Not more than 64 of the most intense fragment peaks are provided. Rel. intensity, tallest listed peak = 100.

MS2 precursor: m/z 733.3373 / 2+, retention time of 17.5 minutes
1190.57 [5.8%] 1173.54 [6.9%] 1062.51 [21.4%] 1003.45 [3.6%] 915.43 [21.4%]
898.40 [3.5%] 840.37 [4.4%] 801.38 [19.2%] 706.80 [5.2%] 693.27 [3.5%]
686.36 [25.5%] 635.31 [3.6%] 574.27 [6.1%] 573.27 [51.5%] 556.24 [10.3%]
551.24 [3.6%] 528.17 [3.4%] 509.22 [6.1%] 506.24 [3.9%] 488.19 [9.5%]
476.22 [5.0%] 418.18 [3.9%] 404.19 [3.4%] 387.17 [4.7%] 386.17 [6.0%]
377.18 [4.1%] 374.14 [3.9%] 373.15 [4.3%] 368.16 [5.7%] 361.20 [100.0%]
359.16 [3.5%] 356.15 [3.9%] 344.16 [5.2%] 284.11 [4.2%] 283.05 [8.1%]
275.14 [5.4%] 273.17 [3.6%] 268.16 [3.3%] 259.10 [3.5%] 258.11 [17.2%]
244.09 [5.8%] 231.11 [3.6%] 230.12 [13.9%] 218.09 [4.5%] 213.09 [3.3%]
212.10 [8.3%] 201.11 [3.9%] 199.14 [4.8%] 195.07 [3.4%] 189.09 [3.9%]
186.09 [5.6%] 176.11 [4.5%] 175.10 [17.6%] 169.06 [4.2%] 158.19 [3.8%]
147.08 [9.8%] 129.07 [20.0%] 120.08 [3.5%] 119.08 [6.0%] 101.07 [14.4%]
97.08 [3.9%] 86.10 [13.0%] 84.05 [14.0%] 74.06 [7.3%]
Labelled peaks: y2 361.20; y3 476.22; y4 573.27; y5 686.36; y6 801.38; y7 915.43; y8 1062.51; y9 1190.57; b5 551.24; y2-NH3 344.16; y4-NH3 556.24; y7-NH3 898.40; y9-NH3 1173.54; b3-H2O 258.11; b4-H2O 386.17; a2 147.08; int ST 189.09; int TQ-H2O 212.10; int PD 213.09; int TQ 230.12; int TQF 377.18; T immonium 74.06; L/I immonium 86.10; Q immonium 101.07; F immonium 120.08; y4 iso1 574.27
Peptide call: SSTQFNDLPDWR
How sure: secure
Mods: none
Calculated monoisotopic mass: 1464.6634 Da
Mass error: -2.3 ppm
Share of listed intensity explained: 65%
Backbone bonds with an ion: 8 of 11
Precursor neutral mass: 1464.660 Da

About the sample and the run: The sample was obtained from Apis mellifera. The sample: material: sperm; time: adult male, 2-3 weeks after emergence; method: MudPIT, strong cation exchange then C18, Agilent QTOF. Proteins were cut into peptides with trypsin.